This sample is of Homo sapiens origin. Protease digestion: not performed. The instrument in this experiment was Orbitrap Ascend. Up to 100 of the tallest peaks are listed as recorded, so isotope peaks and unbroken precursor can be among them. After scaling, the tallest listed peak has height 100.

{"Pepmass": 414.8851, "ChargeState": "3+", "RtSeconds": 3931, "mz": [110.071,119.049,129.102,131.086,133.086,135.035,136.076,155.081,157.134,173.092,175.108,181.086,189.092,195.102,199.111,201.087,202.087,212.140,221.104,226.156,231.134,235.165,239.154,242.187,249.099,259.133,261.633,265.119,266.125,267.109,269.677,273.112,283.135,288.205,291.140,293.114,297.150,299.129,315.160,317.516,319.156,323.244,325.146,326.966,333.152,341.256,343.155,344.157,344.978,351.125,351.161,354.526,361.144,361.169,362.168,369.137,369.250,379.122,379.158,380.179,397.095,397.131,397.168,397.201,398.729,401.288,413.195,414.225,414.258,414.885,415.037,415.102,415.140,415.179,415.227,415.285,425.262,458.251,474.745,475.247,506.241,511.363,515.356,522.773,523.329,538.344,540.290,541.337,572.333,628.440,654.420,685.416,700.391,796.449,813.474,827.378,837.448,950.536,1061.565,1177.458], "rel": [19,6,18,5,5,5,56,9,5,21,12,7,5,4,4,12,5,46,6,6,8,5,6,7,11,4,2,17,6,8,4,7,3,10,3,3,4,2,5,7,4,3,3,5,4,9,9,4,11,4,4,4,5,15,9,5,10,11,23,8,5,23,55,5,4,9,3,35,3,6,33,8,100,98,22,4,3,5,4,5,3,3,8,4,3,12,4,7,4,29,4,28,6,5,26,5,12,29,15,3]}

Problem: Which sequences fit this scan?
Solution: YEHQFHLRL
Certainty: 0.99

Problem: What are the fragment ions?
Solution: 136.076 immonium Y; 950.536 y7; 685.416 y5; 813.474 y6; 110.071 immonium H; 265.119 a2; 1061.565 y8-H2O; 538.344 y4; 288.205 y2; 401.288 y3; 317.516 y7³⁺; 414.885 prec³⁺; 266.125 a2 iso1; 796.449 y6-NH3; 398.729 y6-NH3²⁺; 269.677 y4²⁺; 540.290 y8²⁺; 293.114 b2; 413.195 int. HQF